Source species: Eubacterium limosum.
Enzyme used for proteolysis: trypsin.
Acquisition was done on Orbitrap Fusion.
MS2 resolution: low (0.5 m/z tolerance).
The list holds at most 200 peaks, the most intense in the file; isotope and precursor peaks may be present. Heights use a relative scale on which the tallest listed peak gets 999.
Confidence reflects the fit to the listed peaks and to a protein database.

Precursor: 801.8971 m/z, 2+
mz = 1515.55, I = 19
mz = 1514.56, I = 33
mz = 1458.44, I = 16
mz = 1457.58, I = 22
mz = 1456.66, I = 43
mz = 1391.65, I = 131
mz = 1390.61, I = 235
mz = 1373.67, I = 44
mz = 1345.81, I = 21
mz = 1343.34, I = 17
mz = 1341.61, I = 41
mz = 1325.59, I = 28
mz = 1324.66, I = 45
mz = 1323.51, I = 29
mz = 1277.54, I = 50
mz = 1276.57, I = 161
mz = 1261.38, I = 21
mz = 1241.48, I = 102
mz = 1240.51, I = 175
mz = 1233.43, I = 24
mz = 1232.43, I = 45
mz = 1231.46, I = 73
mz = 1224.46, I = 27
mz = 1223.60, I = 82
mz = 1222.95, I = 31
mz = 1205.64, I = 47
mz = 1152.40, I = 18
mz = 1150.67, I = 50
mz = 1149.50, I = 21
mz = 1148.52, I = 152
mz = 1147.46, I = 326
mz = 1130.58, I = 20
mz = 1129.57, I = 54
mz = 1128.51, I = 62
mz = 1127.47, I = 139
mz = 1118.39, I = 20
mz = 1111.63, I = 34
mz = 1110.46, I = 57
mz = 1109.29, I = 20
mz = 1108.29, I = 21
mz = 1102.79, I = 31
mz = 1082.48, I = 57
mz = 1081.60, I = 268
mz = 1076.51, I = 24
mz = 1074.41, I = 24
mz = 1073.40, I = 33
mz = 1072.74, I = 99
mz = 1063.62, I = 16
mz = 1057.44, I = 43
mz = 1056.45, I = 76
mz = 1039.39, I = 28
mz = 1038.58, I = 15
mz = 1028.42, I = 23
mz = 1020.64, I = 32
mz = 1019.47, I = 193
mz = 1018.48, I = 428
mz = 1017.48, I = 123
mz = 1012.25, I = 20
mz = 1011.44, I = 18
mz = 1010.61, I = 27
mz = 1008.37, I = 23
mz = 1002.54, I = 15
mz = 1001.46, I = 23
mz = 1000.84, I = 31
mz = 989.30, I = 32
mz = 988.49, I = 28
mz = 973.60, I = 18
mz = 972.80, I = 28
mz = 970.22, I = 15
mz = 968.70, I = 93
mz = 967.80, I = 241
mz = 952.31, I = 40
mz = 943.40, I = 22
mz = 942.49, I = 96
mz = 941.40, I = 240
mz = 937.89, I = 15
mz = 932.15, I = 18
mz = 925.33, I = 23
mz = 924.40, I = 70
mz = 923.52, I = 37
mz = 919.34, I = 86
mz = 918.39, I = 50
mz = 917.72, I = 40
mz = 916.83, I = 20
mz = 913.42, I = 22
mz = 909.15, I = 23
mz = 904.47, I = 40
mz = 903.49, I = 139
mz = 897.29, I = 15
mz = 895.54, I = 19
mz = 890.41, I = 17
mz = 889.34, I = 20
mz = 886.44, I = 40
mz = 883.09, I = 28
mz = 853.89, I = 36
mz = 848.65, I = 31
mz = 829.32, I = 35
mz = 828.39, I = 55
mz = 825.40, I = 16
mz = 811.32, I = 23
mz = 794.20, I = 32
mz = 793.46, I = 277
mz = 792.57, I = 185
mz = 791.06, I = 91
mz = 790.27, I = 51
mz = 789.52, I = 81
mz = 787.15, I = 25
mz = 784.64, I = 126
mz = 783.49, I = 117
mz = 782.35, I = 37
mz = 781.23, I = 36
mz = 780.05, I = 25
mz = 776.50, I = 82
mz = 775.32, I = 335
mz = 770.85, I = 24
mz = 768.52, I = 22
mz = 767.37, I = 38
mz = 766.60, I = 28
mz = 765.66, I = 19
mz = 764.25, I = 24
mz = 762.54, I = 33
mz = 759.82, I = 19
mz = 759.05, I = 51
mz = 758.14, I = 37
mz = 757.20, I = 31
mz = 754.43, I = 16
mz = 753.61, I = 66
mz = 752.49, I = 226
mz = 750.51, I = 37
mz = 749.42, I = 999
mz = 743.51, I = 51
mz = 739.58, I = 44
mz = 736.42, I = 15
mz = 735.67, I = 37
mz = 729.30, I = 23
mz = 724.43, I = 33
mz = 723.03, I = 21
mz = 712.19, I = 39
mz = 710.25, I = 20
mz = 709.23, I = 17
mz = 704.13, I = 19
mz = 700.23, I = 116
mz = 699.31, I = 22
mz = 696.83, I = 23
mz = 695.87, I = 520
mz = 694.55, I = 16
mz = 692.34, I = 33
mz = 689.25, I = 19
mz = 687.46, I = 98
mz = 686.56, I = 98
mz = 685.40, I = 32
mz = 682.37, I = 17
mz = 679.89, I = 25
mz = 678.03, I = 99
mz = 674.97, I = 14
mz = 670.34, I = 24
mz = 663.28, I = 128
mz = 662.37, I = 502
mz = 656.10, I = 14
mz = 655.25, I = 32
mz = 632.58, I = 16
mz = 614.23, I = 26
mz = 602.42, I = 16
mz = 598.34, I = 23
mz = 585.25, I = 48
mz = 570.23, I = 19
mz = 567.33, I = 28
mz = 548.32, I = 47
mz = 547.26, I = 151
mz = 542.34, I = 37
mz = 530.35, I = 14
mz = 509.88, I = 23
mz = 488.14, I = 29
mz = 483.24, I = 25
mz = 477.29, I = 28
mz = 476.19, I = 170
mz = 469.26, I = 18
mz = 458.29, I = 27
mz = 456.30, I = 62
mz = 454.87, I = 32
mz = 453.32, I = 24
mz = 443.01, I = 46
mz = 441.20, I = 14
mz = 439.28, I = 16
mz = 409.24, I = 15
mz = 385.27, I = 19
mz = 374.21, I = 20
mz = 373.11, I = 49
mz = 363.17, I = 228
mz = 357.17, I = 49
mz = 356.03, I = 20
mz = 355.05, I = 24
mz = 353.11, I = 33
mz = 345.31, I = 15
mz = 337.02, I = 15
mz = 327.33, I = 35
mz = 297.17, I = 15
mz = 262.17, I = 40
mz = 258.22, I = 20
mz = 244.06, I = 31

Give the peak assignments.
y2-H2O (244.06), y2 (262.17), y3 (363.17), y4 (476.19), y4 isotope (477.29), y5 (547.26), y5 isotope (548.32), b5-H2O (567.33), b5 (585.25), y6 (662.37), y6 isotope (663.28), y12++ (695.87), b6 (700.23), y13++ (752.49), y7 (775.32), y7 isotope (776.50), b7-NH3 (811.32), b7 (828.39), b7 isotope (829.32), y8-NH3 (886.44), y8 (903.49), y8 isotope (904.47), b8-NH3 (924.40), b8-NH3 isotope (925.33), b8 (941.40), b8 isotope (942.49), y9-NH3 (1001.46), y9-NH3 isotope (1002.54), y9 (1018.48), y9 isotope (1019.47), b9-NH3 (1039.39), b9 (1056.45), b9 isotope (1057.44), b10-NH3 (1110.46), b10-NH3 isotope (1111.63), b10 (1127.47), b10 isotope (1128.51), y10 (1147.46), y10 isotope (1148.52), b11-NH3 (1223.60), b11-NH3 isotope (1224.46), b11 (1240.51), b11 isotope (1241.48), y11 (1276.57), y11 isotope (1277.54), b12-NH3 (1324.66), b12-NH3 isotope (1325.59), b12 (1341.61), y12 (1390.61), y12 isotope (1391.65), b13 (1456.66), b13 isotope (1457.58)

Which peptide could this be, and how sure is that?
VLNEEDQIDALTDK, probability 99%

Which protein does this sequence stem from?
Na/Pi cotransporter family protein (PTZ04_04880, A0ABT5UKY7), residues 498 to 511; it is shared, with other genes numbering 2.

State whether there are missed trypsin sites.
None present.